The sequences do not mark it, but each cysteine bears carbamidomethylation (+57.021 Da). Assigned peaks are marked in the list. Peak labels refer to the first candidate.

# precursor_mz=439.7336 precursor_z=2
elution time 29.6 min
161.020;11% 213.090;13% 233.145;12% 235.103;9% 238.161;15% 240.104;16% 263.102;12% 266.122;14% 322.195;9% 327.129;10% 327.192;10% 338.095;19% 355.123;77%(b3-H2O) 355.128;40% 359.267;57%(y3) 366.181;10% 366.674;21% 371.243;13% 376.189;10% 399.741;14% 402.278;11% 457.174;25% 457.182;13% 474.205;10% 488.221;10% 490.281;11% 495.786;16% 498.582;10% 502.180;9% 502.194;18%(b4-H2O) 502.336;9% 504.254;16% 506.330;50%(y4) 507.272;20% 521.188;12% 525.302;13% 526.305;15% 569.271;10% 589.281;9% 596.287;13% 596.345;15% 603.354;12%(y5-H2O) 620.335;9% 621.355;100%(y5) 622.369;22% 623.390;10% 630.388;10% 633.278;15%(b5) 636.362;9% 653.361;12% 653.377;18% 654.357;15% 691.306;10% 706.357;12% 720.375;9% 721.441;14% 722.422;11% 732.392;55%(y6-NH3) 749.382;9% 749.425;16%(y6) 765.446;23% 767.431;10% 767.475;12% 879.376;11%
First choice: EQDFLVK, probability 0.98
Mods: none; Calculated monoisotopic mass: 877.4545 Da; Mass error: -2.1 ppm; Cleavages seen: 5 of 6; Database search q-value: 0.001; Measured neutral mass: 877.453 Da

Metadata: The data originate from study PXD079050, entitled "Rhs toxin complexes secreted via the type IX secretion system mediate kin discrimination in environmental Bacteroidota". Species sampled: Chryseobacterium nematophagum. Recorded for this sample: material: culture supernatant (secreted proteins); genotype: wild type; time: overnight culture; extract: TCA precipitation. The proteins were cleaved with trypsin. Instrument | timsTOF HT.